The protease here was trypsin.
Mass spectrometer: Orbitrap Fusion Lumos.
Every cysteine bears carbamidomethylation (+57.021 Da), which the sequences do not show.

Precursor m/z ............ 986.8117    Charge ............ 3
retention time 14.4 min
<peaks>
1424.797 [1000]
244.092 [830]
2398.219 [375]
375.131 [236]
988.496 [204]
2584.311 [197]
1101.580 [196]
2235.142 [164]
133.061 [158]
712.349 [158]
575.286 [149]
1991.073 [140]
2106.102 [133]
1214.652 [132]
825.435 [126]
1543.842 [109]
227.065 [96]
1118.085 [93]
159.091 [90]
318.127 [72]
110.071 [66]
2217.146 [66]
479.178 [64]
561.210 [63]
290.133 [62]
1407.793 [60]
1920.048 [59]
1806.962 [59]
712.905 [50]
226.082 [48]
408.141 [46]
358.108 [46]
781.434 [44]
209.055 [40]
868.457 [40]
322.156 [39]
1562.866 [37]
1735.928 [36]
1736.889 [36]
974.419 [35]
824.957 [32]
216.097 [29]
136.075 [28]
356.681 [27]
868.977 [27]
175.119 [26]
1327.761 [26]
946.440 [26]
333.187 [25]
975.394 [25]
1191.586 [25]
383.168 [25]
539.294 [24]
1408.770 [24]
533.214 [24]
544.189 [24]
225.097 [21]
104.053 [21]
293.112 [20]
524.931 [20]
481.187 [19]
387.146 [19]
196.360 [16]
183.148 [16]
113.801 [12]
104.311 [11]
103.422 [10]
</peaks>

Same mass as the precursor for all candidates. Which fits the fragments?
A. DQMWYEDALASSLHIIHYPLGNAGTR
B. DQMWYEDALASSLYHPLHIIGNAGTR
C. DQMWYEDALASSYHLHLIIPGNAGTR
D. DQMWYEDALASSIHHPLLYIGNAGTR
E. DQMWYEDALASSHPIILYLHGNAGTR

Answer E: DQMWYEDALASSHPIILYLHGNAGTR. Matching the b and y ions to the spectrum gives 18 for A, 18 for B, 19 for C, 18 for D and 27 for E.

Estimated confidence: near certain, 99%
What each peak is:
Imm-M 104.05
Imm-H 110.07
Imm-Y 136.08
Imm-W 159.09
y1 175.12
a2 216.10
internal SH 225.10
b2-H2O 226.08
b2-NH3 227.07
b2 244.09
internal MW-CO 290.13
internal YE 293.11
internal MW 318.13
y3 333.19
y7++ 356.68
b3-NH3 358.11
b3 375.13
internal ASSH 383.17
internal YED 408.14
internal YEDA 479.18
a4 533.21
b4-NH3 544.19
b4 561.21
y6 575.29
y7 712.35
y13++ 712.91
y14++ 781.43
y15++ 824.96
y8 825.44
y16++ 868.46
y9 988.50
y10 1101.58
y21++ 1118.09
y11 1214.65
y12 1327.76
y13-NH3 1407.79
y13 1424.80
y14-H2O 1543.84
y16 1735.93
y17 1806.96
y18 1920.05
y19 1991.07
y20 2106.10
y21-H2O 2217.15
y21 2235.14
y22 2398.22
y23 2584.31